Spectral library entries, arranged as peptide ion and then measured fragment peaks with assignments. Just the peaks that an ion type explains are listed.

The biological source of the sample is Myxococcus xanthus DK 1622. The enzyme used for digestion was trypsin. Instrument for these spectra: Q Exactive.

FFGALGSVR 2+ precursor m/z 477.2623
72.082 : 0.09 (immonium V)
86.097 : 0.18 (immonium L/I)
120.081 : 1.00 (immonium F)
175.119 : 0.08 (y1)
205.097 : 0.03 (int FG)
242.150 : 0.01 (int GAL)
257.157 : 0.01 (y2-NH3)
267.149 : 0.32 (a2)
276.134 : 0.02 (int FGA)
295.145 : 0.07 (b2)
352.165 : 0.05 (b3)
403.727 : 0.01 (y8^2+)
418.240 : 0.10 (y4)
531.322 : 0.09 (y5)
602.363 : 0.05 (y6)
659.384 : 0.45 (y7)
806.455 : 0.09 (y8)
Confidence in the match: 99%

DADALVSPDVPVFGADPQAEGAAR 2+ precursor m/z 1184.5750
175.119 : 0.08 (y1)
185.128 : 0.07 (int AL)
187.071 : 0.09 (b2)
197.129 : 0.03 (int VP)
213.087 : 0.07 (int PD)
246.154 : 0.02 (y2)
258.108 : 0.07 (int ADA)
284.162 : 0.03 (int VSP)
284.196 : 0.02 (int ALV)
300.118 : 0.06 (int SPD)
300.155 : 0.08 (int DAL)
302.098 : 0.20 (b3)
312.155 : 0.07 (int PDV)
371.191 : 0.11 (int ADAL)
371.232 : 0.02 (int ALVS)
373.135 : 0.44 (b4)
374.214 : 0.11 (y4)
399.187 : 0.06 (int VSPD)
458.224 : 0.10 (a5)
468.204 : 0.04 (b5-H2O)
486.219 : 0.53 (b5)
508.273 : 0.02 (int PDVPV)
585.289 : 0.21 (b6)
654.311 : 0.03 (b7-H2O)
672.315 : 0.15 (b7)
693.347 : 0.07 (y14^2+)
799.406 : 1.00 (y8)
848.912 : 0.03 (y17^2+)
884.399 : 0.03 (b9)
914.432 : 0.09 (y9)
983.464 : 0.03 (b10)
1042.494 : 0.14 (y11)
1189.558 : 0.14 (y12)
1385.681 : 0.81 (y14)
1466.731 : 0.02 (y15-H2O)
1484.751 : 0.13 (y15)
1599.781 : 0.07 (y16)
1696.834 : 0.53 (y17)
1783.864 : 0.43 (y18)
1882.934 : 0.11 (y19)
Confidence in the match: 99%

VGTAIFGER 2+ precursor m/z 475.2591
72.082 : 0.71 (immonium V)
74.061 : 0.12 (immonium T)
84.045 : 0.08 (immonium E-H2O)
86.097 : 1.00 (immonium L/I)
102.055 : 0.06 (immonium E)
120.081 : 0.16 (immonium F)
129.102 : 0.33 (a2)
145.097 : 0.03 (int TA-CO)
155.081 : 0.05 (int TA-H2O)
157.097 : 0.08 (b2)
157.134 : 0.06 (int AI-CO)
158.092 : 0.06 (y1-NH3)
159.076 : 0.03 (int GT)
173.092 : 0.04 (int TA)
175.119 : 0.28 (y1)
185.128 : 0.04 (int AI)
240.135 : 0.04 (b3-H2O)
258.144 : 0.05 (b3)
311.171 : 0.06 (y5^2+)
329.184 : 0.04 (b4)
361.182 : 0.08 (y3)
388.210 : 0.03 (y7-H2O^2+)
416.718 : 0.09 (y8-H2O^2+)
508.249 : 0.22 (y4)
621.335 : 0.14 (y5)
692.371 : 0.08 (y6)
793.421 : 0.05 (y7)
850.440 : 0.10 (y8)
Confidence in the match: 98%